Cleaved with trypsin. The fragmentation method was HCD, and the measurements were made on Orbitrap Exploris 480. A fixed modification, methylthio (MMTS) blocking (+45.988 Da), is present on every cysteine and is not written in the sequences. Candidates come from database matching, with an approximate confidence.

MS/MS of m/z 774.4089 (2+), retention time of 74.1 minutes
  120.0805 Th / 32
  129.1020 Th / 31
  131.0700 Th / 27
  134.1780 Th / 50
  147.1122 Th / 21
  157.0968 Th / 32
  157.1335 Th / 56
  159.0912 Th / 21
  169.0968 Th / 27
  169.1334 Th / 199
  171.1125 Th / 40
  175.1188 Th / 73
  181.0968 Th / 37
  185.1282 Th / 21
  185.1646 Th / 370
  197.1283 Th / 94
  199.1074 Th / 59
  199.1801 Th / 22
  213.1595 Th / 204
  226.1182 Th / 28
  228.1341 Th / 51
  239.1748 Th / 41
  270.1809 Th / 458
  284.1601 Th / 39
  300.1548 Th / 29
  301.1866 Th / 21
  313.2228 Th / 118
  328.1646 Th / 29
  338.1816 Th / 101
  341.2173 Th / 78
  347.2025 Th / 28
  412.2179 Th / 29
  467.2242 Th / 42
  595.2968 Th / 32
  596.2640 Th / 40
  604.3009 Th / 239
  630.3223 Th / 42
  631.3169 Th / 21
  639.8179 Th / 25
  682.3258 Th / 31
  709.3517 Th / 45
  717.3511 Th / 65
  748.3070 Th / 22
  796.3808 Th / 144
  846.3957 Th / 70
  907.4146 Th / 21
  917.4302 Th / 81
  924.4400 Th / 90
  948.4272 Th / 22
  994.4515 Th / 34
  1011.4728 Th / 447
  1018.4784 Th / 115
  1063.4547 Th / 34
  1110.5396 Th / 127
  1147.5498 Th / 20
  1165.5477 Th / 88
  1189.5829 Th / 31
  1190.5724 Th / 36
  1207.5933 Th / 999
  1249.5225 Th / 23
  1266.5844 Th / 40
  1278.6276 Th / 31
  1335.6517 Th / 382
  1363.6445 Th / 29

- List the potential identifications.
  LVGAPVSQSLEEYR
Est. probability: 99%

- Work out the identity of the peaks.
  internal-VG-CO 129.1020, internal-VG 157.0968, internal-AP 169.0968, internal-PV-CO 169.1334, y1 175.1188, a2 185.1646, internal-PV 197.1283, b2 213.1595, internal-GAP 226.1182, internal-VGA 228.1341, b3 270.1809, internal-PVS 284.1601, a4 313.2228, y2 338.1816, b4 341.2173, internal-PVSQ 412.2179, y3 467.2242, y10-H2O 2+ 595.2968, y4 596.2640, y10 2+ 604.3009, y11 2+ 639.8179, y5 709.3517, y6 796.3808, y7-NH3 907.4146, y7 924.4400, y8-NH3 994.4515, y8 1011.4728, y9 1110.5396, y10-H2O 1189.5829, y10-NH3 1190.5724, y10 1207.5933, y11 1278.6276, y12 1335.6517
Likely also present: ALPTFTAESPADATR, 2+, precursor 774.39. Ions: b2 185.1282, y3 347.2025, y6 630.3223, y7 717.3511, y8 846.3957, y9 917.4302, y10 1018.4784, y11 1165.5477, y13 1363.6445